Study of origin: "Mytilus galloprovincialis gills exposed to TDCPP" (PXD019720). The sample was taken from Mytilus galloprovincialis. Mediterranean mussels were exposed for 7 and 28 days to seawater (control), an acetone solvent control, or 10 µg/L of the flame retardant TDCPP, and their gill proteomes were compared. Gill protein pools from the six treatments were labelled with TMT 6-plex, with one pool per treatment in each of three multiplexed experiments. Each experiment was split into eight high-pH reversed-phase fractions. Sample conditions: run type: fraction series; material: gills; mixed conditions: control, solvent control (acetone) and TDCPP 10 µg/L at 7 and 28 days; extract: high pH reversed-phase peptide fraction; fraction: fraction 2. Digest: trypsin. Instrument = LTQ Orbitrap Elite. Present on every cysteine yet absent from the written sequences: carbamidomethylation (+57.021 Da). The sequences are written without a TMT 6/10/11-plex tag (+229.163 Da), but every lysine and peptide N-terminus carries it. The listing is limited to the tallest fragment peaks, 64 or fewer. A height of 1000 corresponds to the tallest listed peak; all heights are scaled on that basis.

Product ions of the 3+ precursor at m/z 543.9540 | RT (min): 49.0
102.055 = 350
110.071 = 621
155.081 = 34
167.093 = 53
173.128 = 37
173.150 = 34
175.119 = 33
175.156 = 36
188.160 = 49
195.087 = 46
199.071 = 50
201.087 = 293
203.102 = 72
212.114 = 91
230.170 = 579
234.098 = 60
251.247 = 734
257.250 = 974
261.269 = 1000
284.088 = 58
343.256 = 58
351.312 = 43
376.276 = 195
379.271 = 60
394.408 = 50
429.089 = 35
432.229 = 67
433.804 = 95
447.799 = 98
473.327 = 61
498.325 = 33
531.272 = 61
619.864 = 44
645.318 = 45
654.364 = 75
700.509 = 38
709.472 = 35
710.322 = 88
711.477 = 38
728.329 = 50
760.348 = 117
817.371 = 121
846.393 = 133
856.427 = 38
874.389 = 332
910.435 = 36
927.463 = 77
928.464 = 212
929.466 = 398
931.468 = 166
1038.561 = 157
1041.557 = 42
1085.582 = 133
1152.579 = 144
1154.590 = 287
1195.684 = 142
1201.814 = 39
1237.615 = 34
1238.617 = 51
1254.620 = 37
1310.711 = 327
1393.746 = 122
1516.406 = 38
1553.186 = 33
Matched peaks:
343.256  b1
700.509  b2
379.271  b3++
447.799  b4++
1195.684  b7
1310.711  b8
201.087  y2-H2O
1393.746  b9-H2O
102.055  E immonium
110.071  H immonium
230.170  cleaved tag
Sequence: LKGHEGDDTEA
Confidence in the match: 98%
PTMs: only the fixed ones; Elemental formula: C63[13C]8H114N16[15N]2O25; Share of listed intensity explained: 28%; Cleavages seen: 6 of 10; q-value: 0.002; From protein: Beta-arrestin (MGAL_10B065519, A0A8B6FQW2); Protein positions: 415-425; Precursor neutral mass: 1628.840 Da